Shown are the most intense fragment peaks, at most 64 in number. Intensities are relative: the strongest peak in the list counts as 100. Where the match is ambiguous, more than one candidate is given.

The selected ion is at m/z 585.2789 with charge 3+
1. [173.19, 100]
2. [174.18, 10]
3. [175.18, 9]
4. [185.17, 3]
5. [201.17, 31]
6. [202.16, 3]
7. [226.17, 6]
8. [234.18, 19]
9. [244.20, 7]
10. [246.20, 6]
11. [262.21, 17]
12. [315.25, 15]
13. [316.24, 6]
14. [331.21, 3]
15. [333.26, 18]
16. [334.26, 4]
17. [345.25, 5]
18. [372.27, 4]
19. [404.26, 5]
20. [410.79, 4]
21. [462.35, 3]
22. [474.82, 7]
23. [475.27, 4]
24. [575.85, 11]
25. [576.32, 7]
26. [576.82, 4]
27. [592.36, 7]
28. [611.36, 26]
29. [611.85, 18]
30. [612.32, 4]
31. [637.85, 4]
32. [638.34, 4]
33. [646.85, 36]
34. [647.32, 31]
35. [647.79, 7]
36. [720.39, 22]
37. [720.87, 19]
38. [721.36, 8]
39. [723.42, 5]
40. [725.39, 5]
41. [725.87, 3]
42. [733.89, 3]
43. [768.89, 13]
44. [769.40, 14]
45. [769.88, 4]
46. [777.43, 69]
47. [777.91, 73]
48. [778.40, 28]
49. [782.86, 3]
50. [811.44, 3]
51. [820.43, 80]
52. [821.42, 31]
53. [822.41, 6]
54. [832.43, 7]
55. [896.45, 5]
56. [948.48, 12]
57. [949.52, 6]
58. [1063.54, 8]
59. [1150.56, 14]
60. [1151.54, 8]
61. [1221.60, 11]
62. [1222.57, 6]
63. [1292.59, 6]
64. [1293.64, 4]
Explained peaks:
175.18	y1
592.36	y5
723.42	y6
820.43	y7
410.79	y7++
948.48	y8
474.82	y8++
1063.54	y9
1150.56	y10
575.85	y10++
1221.60	y11
611.36	y11++
1292.59	y12
646.85	y12++
720.39	y13++
777.43	y14++
201.17	b2
315.25	b3
462.35	b4
725.87	b14++
637.85	y12-H2O++
173.19	a2
821.42	y7 iso1
949.52	y8 iso1
1151.54	y10 iso1
1222.57	y11 iso1
1293.64	y12 iso1
Best hit: TVNFAASDKPMSNSER, probability 0.99
Monoisotopic mass: 1752.8101 Da
Error: +2.7 ppm
Bonds covered: 12 of 15
From protein: Phosphate ABC transporter, periplasmic phosphate-binding protein (Nmar_0479, A9A189)
Protein positions: 86-101
Protein's organism: Nitrosopumilus maritimus
Observed mass: 1752.815 Da
Stretches of unproven order: T1-V2, S12-S14

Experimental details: Source organism: Nitrosopumilus maritimus SCM1. Recorded for this sample: strain: SCM1; material: whole cells; medium: trace metal clean medium with 1 mM ammonia. Digestion: trypsin. Recorded on Orbitrap Fusion. Fragment m/z values are accurate only to about 0.5.